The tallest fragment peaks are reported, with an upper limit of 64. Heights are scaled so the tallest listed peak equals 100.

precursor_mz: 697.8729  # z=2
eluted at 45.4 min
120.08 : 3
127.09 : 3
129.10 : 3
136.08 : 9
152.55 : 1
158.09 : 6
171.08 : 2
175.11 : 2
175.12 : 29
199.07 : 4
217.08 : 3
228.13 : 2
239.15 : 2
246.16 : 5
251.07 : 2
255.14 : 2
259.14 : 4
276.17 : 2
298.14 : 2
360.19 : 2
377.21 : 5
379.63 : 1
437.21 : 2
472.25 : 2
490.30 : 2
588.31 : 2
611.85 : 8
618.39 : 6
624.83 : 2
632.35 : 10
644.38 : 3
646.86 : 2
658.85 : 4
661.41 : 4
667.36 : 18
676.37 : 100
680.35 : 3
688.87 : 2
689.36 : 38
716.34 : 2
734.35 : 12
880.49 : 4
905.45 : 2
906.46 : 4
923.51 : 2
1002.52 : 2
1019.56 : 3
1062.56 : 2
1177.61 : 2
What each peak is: 120.08 = imm. F | 158.09 = y1-NH3 | 175.12 = y1 | 199.07 = b2-H2O | 217.08 = b2 | 259.14 = y2-NH3 | 276.17 = y2 | 298.14 = b3-H2O | 360.19 = y3-NH3 | 377.21 = y3 | 472.25 = b4 | 490.30 = y4 | 624.83 = y10-NH3^2+ | 644.38 = y5-NH3 | 661.41 = y5 | 688.87 = precursor-H2O^2+ | 689.36 = precursor-NH3^2+ | 716.34 = b6-H2O | 734.35 = b6 | 905.45 = b7 | 923.51 = y7 | 1062.56 = y8-NH3
Top candidate: ESVRFDK(+43.01)ITTR (strong, 90%)
Modifications: carbamylation on K7
Formula: C59H99N19O20
Theoretical neutral mass: 1393.7314 Da
Intensity explained: 39%
Cleavages seen: 7 of 10
Source protein: Ribonucleoside-diphosphate reductase (nrdA, A0A918Q5F2)
Observed mass: 1393.731 Da
Stretches of unproven order: E1-S2, V3-R4, F5-D6

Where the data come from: The study examines the function and protein binding partners of the bacterial sulfonolipid IOR-1A, an inhibitor of rosette formation in the choanoflagellate Salpingoeca rosetta. Synthetic photoaffinity IOR probes were applied to live cells or lysates of S. rosetta and of the bacteria Algoriphagus machipongonensis and Echinicola pacifica. After UV crosslinking, probe-bound proteins were enriched and identified by chemical proteomics. The protease used was trypsin.